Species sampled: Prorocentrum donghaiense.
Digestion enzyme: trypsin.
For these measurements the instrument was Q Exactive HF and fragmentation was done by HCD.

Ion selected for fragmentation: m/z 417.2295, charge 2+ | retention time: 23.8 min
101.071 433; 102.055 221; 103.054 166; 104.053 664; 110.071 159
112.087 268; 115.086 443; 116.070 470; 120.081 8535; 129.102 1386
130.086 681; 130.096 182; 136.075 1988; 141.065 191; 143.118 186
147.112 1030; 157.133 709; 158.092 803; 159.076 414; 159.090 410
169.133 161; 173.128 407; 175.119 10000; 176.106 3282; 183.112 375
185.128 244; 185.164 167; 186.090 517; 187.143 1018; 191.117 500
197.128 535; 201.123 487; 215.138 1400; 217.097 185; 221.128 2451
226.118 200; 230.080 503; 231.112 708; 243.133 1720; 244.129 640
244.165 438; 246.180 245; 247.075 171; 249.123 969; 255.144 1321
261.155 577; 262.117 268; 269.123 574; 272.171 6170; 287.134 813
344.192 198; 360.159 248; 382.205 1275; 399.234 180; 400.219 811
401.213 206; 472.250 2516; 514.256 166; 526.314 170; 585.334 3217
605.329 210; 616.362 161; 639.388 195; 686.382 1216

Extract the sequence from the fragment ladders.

The 2+ precursor ion, m/z 417.2295, has neutral mass 832.444 Da.

y ladder as read from the C-terminus, with water plus a proton (19.018) as the base:
y1 175.119: +156.101 = R
y2 272.171: +97.052 = P
y3 401.213: +129.042 = E
y4 472.250: +71.037 = A
y5 585.334: +113.084 = L/I
y6 686.382: +101.048 = T
Last y ion to MH+: 147.07 = F

The spectrum is assigned to FTIAEPR, calculated mass 832.444 Da. Note that the steps do not separate L from I.

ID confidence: 99%
Marked peaks: 175.119 [y1], 272.171 [y2], 401.213 [y3], 472.250 [y4], 585.334 [y5], 686.382 [y6], 249.123 [b2], 158.092 [y1-NH3], 255.144 [y2-NH3], 231.112 [b2-H2O], 344.192 [b3-H2O], 221.128 [a2], 157.133 [IA-CO internal], 185.128 [IA internal], 187.143 [TI-CO internal], 197.128 [TI-H2O internal], 215.138 [TI internal], 102.055 [imm. E], 112.087 [imm. R-NH3], 120.081 [imm. F]